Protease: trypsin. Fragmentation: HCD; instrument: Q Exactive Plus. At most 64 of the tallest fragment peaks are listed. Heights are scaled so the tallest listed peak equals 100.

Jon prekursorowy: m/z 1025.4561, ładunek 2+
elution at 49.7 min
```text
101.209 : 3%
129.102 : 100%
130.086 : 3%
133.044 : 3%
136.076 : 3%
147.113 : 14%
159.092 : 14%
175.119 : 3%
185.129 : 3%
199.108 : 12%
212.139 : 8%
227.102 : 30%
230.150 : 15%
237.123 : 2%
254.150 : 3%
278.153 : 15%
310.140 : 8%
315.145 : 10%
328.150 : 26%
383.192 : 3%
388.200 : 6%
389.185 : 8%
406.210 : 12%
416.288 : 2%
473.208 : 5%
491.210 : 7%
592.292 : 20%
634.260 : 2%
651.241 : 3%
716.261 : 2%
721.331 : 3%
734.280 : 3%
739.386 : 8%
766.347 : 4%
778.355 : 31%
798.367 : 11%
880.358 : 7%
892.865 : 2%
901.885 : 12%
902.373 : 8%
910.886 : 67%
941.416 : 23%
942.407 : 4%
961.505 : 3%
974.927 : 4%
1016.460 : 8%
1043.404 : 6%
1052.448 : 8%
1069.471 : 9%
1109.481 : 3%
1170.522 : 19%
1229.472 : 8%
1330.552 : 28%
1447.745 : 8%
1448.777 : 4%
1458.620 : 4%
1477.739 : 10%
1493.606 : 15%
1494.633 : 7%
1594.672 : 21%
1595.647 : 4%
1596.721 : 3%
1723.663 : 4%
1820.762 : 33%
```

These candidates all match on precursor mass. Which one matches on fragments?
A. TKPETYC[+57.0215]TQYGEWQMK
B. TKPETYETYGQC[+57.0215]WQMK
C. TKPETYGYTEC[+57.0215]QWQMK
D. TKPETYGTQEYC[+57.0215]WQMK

The answer is TKPETYC[+57.0215]TQYGEWQMK, option A. The b and y ions that match come to 18 for A, 13 for B, 13 for C and 12 for D.

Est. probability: 0.99
Peaks accounted for: 129.102 y(1)-H2O, 130.086 y(1)-NH3, 133.044 immonium C(cam), 136.076 immonium Y, 147.113 y(1), 159.092 immonium W, 199.108 int. PE-CO, 212.139 b(2)-H2O, 227.102 int. PE, 230.150 b(2), 278.153 y(2), 310.140 int. PET-H2O, 315.145 int. WQ, 328.150 int. PET, 388.200 y(3)-H2O, 389.185 y(3)-NH3, 406.210 y(3), 491.210 int. PETY, 592.292 y(4), 651.241 int. PETYC[+57.0215], 721.331 y(5), 778.355 y(6), 901.885 y(14)-H2O++, 902.373 y(14)-NH3++, 910.886 y(14)++, 941.416 y(7), 974.927 y(15)++, 1016.460 precursor-H2O++, 1052.448 y(8)-NH3, 1069.471 y(8), 1109.481 b(9), 1170.522 y(9), 1330.552 y(10), 1458.620 b(12), 1493.606 y(11), 1594.672 y(12), 1820.762 y(14)